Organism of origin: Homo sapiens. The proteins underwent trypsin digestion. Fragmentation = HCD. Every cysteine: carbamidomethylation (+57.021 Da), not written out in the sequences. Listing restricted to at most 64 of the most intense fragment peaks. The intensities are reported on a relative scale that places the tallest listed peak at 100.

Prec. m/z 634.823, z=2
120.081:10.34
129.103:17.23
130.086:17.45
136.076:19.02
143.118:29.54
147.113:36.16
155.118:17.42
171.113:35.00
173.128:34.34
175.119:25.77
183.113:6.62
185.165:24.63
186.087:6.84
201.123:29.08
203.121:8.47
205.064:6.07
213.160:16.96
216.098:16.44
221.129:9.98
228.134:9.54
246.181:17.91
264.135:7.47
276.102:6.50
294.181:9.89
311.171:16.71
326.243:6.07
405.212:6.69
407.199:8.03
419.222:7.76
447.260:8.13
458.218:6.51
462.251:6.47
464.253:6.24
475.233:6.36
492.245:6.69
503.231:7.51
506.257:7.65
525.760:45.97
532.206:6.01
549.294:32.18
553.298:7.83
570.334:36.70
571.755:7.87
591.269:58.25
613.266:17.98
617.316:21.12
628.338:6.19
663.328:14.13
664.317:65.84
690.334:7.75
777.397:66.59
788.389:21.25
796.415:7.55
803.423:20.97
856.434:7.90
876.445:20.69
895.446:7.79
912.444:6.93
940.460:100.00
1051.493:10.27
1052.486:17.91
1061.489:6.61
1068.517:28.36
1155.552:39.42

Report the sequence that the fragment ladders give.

The precursor sits at m/z 634.823 with charge 2+, so the neutral mass is 1267.631 Da.

y series | from C-terminus | start H2O + H+ (19.018):
y1 147.113: +128.095 = K
y2 246.181: +99.068 = V
y4 462.251: +216.070 = possibly D + T, or E + S (order not shown)
y6 664.317: +202.066 = possibly A + M, or D + S (order not shown)
y7 777.397: +113.080 = L/I
y8 940.460: +163.063 = Y
y9 1068.517: +128.057 = Q
y10 1155.552: +87.035 = S
Last y ion to MH+: 113.09 = L/I

With a proton (1.007) as the starting point, the b ladder from the N-terminus reads:
b2 201.123: +200.116 = possibly L/I + S, or T + V (order not shown)
b4 492.245: +291.122 = possibly Q + Y (order not shown)

Reading, N- to C-terminus: LSQYL[202.066 Da][216.070 Da]VK (unresolved stretches are given as masses). Leu and Ile weigh the same, so both are written L.

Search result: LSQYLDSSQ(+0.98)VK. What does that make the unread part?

The gap of 202.066 is DS, calculated 202.059.
The gap of 216.070 is SQ(+0.98), calculated 216.075.
Calculated mass 1267.630 Da; observed 1267.631 Da.

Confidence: 99%
Marked peaks: 129.103 (y1-H2O+), 130.086 (y1-NH3+), 136.076 (Imm-Y), 147.113 (y1+), 173.128 (a2+), 183.113 (b2-H2O+), 201.123 (b2+), 216.098 (internal SQ), 246.181 (y2+), 311.171 (b3-H2O+), 405.212 (internal QYL), 462.251 (y4+), 464.253 (a4+), 492.245 (b4+), 525.760 (y9-H2O++), 664.317 (y6+), 777.397 (y7+), 940.460 (y8+), 1051.493 (y9-NH3+), 1068.517 (y9+), 1155.552 (y10+)